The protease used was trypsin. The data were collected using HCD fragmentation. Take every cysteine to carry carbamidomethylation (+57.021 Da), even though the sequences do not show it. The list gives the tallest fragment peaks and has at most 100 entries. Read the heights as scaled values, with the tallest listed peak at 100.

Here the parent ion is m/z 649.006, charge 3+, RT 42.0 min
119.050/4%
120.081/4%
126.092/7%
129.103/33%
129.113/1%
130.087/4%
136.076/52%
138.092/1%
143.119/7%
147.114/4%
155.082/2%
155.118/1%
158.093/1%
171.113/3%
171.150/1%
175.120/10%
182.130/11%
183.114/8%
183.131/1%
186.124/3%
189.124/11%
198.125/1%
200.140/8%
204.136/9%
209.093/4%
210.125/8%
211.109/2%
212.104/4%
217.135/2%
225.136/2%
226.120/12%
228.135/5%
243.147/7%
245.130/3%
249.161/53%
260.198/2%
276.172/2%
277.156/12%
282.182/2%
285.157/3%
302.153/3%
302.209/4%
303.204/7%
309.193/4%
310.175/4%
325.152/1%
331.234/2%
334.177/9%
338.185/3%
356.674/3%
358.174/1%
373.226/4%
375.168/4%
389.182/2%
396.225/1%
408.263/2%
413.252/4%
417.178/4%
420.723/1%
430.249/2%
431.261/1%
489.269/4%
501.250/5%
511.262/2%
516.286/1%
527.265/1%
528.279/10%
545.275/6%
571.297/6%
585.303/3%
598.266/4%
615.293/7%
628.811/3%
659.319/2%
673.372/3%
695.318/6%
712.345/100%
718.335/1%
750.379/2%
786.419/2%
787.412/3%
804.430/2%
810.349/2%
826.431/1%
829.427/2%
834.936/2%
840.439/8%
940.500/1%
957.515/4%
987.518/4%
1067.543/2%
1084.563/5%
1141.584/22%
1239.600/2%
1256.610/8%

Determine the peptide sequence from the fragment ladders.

The 3+ precursor ion, m/z 649.006, has neutral mass 1943.996 Da.

The y series is read from the C-terminus and starts from water plus a proton (19.018):
y1 175.120: +156.102 = R
y2 338.185: +163.065 = Y
y3 501.250: +163.065 = Y
y4 615.293: +114.043 = N
y5 712.345: +97.052 = P
y6 840.439: +128.094 = K
y7 987.518: +147.079 = F
y8 1084.563: +97.045 = P
y9 1141.584: +57.021 = G
y10 1256.610: +115.026 = tentatively D
Difference between MH+ and the last y ion: 688.39 = a gap (residues unknown)

b ions read from the N-terminal end; the starting point is a proton (1.007):
b2 277.156: +276.149 = tentatively L/I + Y, order unknown
b3 334.177: +57.021 = G
b(n) 804.430: +470.253 = a gap (residues unknown)

The complement of y 1256.610 lies 355.22 from b 334.177: a gap (residues unknown)

Sequence with mass gaps: [gap 276.149]G[gap 355.22][gap 115.026]GPFKPNYYR.

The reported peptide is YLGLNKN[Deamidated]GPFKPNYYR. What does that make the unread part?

YL weighs 276.147, for the gap of 276.149.
LNK weighs 355.222, for the gap of 355.22.
N[Deamidated] weighs 115.027, for the gap of 115.026.
Peptide mass: 1943.989 Da (calculated).

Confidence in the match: 0.99
Assignments:
  120.081 F immonium
  129.113 R immonium
  136.076 Y immonium
  143.119 internal LG-CO
  155.082 internal GP
  158.093 y(1)-NH3
  171.113 internal LG
  175.120 y(1)
  200.140 internal LN-CO
  212.104 internal PN
  217.135 internal PF-CO
  228.135 internal LN
  243.147 internal NK
  245.130 internal PF
  249.161 a(2)
  276.172 internal FK
  277.156 b(2)
  285.157 internal GLN
  302.153 internal GPF
  334.177 b(3)
  338.185 y(2)
  356.674 y(5)^2
  358.174 internal NKN[Deamidated]
  373.226 internal PFK
  375.168 internal PNY
  413.252 internal GLNK
  417.178 internal N[Deamidated]GPF
  420.723 y(6)^2
  430.249 internal GPFK
  501.250 y(3)
  571.297 y(9)^2
  598.266 y(4)-NH3
  615.293 y(4)
  628.811 y(10)^2
  695.318 y(5)-NH3
  712.345 y(5)
  786.419 b(7)-H2O
  804.430 b(7)
  834.936 y(14)^2
  840.439 y(6)
  940.500 b(9)-H2O
  987.518 y(7)
  1067.543 y(8)-NH3
  1084.563 y(8)
  1141.584 y(9)
  1256.610 y(10)